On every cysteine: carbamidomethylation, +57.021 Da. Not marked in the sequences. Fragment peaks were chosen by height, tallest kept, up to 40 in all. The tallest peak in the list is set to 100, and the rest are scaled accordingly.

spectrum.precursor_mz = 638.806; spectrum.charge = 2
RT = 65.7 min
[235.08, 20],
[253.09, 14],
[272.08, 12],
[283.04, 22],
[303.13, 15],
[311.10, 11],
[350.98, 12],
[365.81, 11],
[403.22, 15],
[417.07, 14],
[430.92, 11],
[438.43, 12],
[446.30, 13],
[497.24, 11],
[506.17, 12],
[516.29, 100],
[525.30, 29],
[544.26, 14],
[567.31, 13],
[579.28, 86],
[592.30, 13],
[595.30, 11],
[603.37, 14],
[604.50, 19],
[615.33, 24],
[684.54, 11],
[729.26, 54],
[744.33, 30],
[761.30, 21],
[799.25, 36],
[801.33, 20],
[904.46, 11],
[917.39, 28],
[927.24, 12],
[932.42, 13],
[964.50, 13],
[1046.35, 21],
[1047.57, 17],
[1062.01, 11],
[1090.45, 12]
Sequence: SE[Methyl]EGMNVNVQR, fair; alternatively SEE[Methyl]GMNVNVQR, speculative
Interpreted peaks (best match): 303.13 is y2 | 417.07 is b4 | 430.92 is y7^2 | 516.29 is y4 | 595.30 is y10^2 | 615.33 is y5 | 729.26 is y6 | 744.33 is b7-NH3 | 761.30 is b7 | 917.39 is y8 | 1046.35 is y9

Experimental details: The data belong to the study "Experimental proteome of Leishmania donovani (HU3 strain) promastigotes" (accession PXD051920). Biological source: Leishmania donovani. Sample conditions: strain: HU3; material: promastigote cells; time: mid-logarithmic growth phase; medium: RPMI with 10% fetal bovine serum and hemin. The digestion used trypsin. Acquired on LTQ Orbitrap Velos. Fragment m/z values are accurate only to about 0.5.